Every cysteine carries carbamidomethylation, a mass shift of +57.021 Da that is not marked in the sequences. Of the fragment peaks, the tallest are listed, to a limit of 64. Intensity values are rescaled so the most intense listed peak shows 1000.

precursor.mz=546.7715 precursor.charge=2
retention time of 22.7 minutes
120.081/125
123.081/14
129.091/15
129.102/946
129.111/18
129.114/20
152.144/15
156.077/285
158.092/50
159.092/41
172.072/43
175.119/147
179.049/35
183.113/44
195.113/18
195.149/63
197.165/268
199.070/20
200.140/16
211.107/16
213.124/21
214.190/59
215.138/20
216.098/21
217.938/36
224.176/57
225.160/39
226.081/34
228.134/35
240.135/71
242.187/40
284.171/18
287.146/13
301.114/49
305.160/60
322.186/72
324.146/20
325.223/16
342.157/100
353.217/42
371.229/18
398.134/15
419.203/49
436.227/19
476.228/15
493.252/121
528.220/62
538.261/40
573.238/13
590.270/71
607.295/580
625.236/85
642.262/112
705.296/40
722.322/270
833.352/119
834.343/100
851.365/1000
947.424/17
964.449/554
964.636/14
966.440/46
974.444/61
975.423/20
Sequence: KIEDNGNFR
Assignment confidence: 90%
Mods: none; Chemical formula: C46H73N15O16; Precursor error: -6.9 ppm; Share of listed intensity explained: 58%; Cleavages seen: 8 of 8; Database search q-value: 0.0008; Observed mass: 1091.528 Da; Cleavage: one end was not made by the enzyme; Order not fixed by the main ion series: none
Explained peaks:
120.081 immonium F
129.114 immonium R
158.092 y(1)-NH3
172.072 internal NG
175.119 y(1)
214.190 a(2)
224.176 b(2)-H2O
225.160 b(2)-NH3
242.187 b(2)
305.160 y(2)-NH3
322.186 y(2)
353.217 b(3)-H2O
371.229 b(3)
419.203 y(3)-NH3
436.227 y(3)
476.228 y(4)-NH3
493.252 y(4)
538.261 parent-NH3(2+)
590.270 y(5)-NH3
607.295 y(5)
705.296 y(6)-NH3
722.322 y(6)
833.352 y(7)-H2O
834.343 y(7)-NH3
851.365 y(7)
947.424 y(8)-NH3
964.449 y(8)

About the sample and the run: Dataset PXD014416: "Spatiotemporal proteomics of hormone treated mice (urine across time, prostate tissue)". Sample from Mus musculus. Recorded for this sample: material: urine; treatment: untreated (before hormone pellet); time: 0 weeks. Proteins were proteolysed with trypsin. The spectra come from Q Exactive, and fragmentation was by HCD.